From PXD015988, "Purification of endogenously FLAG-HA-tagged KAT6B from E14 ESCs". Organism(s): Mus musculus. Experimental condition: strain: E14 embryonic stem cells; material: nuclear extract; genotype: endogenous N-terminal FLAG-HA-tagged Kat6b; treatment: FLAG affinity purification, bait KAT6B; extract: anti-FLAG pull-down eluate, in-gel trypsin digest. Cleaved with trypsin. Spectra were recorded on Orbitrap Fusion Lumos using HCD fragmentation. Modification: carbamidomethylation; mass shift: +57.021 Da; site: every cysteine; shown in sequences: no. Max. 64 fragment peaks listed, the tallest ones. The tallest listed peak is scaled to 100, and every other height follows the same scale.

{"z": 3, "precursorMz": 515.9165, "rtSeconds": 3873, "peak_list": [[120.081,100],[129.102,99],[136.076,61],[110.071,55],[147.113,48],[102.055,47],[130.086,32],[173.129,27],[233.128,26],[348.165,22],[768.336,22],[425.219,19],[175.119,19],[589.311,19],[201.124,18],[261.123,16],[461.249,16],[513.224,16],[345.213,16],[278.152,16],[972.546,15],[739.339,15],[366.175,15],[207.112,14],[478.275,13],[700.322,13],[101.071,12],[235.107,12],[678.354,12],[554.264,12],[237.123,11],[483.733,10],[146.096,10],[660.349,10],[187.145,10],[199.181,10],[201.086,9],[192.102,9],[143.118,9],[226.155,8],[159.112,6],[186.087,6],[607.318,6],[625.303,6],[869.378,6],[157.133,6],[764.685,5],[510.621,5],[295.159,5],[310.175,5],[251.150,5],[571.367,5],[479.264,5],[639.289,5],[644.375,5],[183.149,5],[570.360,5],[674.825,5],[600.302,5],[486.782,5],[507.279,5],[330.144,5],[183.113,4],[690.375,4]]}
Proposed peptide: EVHIQAENAEFMK [0.99]
PTMs: none
Cleavages seen: 10 of 12
Source protein: Heme oxygenase 1 (Hmox1, P14901)
Species: Mus musculus
Residues the ladder does not order: E1-H3
Fragment assignments:
immonium Q: 101.071
a1: 102.055
immonium H: 110.071
immonium F: 120.081
y1-H2O: 129.102
y1-NH3: 130.086
y1: 147.113
int(NA): 186.087
int(AE): 201.086
a2: 201.124
int(HI): 251.150
y2-NH3: 261.123
y2: 278.152
b5-H2O 2+: 295.159
b3-H2O: 348.165
b3: 366.175
y3: 425.219
b4-H2O: 461.249
int(VHIQ): 478.275
b4: 479.264
y4: 554.264
b5-H2O: 589.311
b5: 607.318
y5: 625.303
b6-H2O: 660.349
b6: 678.354
b12 2+: 700.322
y6: 739.339